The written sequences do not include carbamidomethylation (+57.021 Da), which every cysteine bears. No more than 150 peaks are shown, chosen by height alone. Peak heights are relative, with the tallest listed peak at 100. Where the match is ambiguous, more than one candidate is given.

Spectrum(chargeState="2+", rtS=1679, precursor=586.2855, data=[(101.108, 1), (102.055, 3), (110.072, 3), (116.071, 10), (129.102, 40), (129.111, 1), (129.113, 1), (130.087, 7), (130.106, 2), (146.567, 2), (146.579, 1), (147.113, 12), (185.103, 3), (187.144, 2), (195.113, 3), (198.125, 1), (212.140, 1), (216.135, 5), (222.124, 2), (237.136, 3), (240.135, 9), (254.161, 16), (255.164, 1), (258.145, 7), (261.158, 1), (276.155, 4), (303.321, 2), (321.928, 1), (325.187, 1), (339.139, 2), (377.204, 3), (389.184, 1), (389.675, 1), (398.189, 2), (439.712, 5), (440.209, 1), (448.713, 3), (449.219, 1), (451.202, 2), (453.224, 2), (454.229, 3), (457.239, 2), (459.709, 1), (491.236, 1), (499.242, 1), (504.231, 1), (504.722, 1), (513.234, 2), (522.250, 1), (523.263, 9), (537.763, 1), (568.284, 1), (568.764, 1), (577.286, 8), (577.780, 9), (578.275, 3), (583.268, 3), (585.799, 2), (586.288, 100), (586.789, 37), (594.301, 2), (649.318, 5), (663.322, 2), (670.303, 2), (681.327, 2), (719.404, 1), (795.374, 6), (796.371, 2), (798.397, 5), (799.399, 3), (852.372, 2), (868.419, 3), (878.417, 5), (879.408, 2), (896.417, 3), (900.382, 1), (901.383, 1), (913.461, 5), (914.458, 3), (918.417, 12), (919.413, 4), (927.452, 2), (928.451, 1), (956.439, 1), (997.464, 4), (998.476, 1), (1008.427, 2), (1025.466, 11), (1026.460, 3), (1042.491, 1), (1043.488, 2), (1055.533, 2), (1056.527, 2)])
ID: PRPGDASNTEK
ID confidence: 99%
Mods: none
Formula: C47H78N16O19
Theoretical neutral mass: 1170.5629 Da
Mass error: -5.5 ppm
Intensity explained: 74%
Neutral mass: 1170.556 Da
Cleavage: one end was not made by the enzyme
Order taken from the database: P3-D5
Fragment ions: 101.108 imm. K | 102.055 imm. E | 129.102 y1-H2O | 129.113 imm. R | 130.087 y1-NH3 | 147.113 y1 | 237.136 b2-NH3 | 254.161 b2 | 255.164 b2 isotope | 258.145 y2-H2O | 276.155 y2 | 377.204 y3 | 389.184 b8-H2O(2+) | 389.675 b8-NH3(2+) | 398.189 b8(2+) | 439.712 b9-H2O(2+) | 448.713 b9(2+) | 449.219 b9(2+) isotope | 451.202 y9-NH3(2+) | 459.709 y9(2+) | 504.231 b10-H2O(2+) | 504.722 b10-NH3(2+) | 513.234 b10(2+) | 523.263 b5 | 537.763 y10(2+) | 577.286 precursor-H2O(2+) | 577.780 precursor-NH3(2+) | 586.288 precursor(2+) | 586.789 precursor(2+) isotope | 594.301 b6 | 649.318 y6 | 663.322 b7-H2O | 681.327 b7 | 795.374 b8 | 796.371 b8 isotope | 878.417 b9-H2O | 879.408 b9-NH3 | 896.417 b9 | 901.383 y9-NH3 | 918.417 y9 | 919.413 y9 isotope | 1008.427 b10-NH3 | 1025.466 b10

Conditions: Digest: trypsin. Fragment ions were generated by HCD.